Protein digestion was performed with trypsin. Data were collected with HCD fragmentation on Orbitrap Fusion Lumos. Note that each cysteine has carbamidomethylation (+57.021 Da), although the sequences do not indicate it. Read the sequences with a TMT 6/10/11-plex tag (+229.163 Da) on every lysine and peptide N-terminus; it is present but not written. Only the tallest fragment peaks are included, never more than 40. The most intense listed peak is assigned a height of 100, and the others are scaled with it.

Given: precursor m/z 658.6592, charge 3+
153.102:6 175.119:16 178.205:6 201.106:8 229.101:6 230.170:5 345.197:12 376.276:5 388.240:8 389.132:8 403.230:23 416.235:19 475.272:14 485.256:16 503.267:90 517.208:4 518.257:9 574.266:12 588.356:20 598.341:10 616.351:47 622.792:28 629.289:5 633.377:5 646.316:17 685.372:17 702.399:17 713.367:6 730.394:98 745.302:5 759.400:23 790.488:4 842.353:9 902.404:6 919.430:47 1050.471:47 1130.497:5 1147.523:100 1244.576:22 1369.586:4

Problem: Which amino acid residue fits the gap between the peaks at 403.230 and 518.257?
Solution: Here the gap is 115.027, a match for aspartate (D) with its residue mass of 115.027.

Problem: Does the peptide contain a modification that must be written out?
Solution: No modification to report.

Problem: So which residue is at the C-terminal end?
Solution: Arginine, written R.

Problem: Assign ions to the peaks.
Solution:
- y1, 175.119
- int. PM-CO, 201.106
- int. PM, 229.101
- cleaved tag, 230.170
- b1, 345.197
- a2, 388.240
- int. PMC, 389.132
- y3, 403.230
- b2, 416.235
- a3, 475.272
- b3-H2O, 485.256
- b3, 503.267
- int. CLQD, 517.208
- y4, 518.257
- y9++, 574.266
- a4, 588.356
- b4-H2O, 598.341
- b4, 616.351
- y10++, 622.792
- y5-NH3, 629.289
- y5, 646.316
- a5, 702.399
- b5-NH3, 713.367
- b5, 730.394
- int. PMCLQD, 745.302
- y6, 759.400
- y7-NH3, 902.404
- y7, 919.430
- y8, 1050.471
- y9-NH3, 1130.497
- y9, 1147.523
- y10, 1244.576

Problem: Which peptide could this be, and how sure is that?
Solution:
  DASINPPMCLQDVER	99%